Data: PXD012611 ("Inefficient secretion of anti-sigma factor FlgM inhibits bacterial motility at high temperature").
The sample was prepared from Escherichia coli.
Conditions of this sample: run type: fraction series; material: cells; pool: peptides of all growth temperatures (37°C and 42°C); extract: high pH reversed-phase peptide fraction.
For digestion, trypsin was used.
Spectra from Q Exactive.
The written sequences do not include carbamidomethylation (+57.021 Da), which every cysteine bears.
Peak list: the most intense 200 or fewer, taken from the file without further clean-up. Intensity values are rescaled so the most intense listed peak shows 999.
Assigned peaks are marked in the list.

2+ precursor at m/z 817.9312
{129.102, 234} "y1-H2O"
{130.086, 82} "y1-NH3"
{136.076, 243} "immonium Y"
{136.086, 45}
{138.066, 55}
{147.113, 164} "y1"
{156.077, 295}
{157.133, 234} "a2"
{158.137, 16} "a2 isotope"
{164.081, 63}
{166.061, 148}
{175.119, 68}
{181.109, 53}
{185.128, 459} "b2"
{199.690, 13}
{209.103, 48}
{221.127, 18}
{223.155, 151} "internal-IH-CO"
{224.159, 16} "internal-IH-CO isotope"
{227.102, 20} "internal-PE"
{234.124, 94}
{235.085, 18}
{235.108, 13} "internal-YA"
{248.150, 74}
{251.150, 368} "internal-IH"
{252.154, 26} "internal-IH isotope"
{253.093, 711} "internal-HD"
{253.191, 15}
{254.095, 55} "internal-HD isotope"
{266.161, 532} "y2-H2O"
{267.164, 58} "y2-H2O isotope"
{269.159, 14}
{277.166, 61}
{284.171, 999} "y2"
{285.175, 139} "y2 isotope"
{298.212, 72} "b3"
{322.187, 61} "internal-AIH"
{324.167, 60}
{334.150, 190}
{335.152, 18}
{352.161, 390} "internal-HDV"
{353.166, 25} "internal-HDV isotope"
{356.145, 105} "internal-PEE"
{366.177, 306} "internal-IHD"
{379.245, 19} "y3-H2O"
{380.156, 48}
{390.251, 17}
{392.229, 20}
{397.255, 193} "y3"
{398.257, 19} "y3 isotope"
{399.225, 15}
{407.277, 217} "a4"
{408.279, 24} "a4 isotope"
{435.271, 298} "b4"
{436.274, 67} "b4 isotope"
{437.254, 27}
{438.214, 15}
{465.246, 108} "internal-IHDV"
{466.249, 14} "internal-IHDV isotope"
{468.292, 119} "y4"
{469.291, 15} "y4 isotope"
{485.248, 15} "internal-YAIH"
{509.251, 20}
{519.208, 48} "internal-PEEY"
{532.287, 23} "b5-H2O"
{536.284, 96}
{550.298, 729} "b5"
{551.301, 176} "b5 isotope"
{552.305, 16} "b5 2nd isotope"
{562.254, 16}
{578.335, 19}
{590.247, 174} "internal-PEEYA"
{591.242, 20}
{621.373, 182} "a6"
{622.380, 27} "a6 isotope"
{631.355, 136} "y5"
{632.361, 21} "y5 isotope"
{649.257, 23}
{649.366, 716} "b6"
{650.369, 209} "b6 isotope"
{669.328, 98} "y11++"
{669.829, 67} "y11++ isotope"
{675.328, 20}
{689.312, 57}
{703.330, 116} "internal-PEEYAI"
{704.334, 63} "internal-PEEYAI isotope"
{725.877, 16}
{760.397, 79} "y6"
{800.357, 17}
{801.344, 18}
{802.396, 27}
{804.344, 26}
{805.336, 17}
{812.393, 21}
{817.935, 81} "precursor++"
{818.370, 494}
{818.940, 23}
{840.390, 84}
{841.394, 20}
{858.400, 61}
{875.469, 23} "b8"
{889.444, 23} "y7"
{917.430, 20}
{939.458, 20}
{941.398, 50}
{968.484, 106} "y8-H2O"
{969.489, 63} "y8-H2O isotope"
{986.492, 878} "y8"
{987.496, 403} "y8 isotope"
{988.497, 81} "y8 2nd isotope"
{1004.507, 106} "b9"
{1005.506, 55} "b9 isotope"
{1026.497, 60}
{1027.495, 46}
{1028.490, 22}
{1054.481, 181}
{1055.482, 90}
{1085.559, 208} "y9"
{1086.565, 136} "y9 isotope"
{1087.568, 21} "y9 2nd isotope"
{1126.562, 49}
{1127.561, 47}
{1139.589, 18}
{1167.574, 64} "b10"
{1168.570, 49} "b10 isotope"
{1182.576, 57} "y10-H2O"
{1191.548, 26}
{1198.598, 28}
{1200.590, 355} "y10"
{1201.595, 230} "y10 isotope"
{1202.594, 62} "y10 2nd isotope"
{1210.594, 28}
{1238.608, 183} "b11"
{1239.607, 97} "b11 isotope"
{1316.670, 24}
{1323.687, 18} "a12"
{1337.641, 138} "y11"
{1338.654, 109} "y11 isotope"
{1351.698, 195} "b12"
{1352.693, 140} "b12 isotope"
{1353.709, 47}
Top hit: ALIHDVPEEYAIHK
Assignment confidence: almost certain
PTMs: none; Calculated mass: 1633.8464 Da; Error: +0.9 ppm; Intensity explained: 80%; Source protein: D-alanyl-D-alanine carboxypeptidase DacC (dacC, P08506); Protein positions: 193-206; Measured neutral mass: 1633.848 Da; Residues whose order the peaks leave open: A1-L2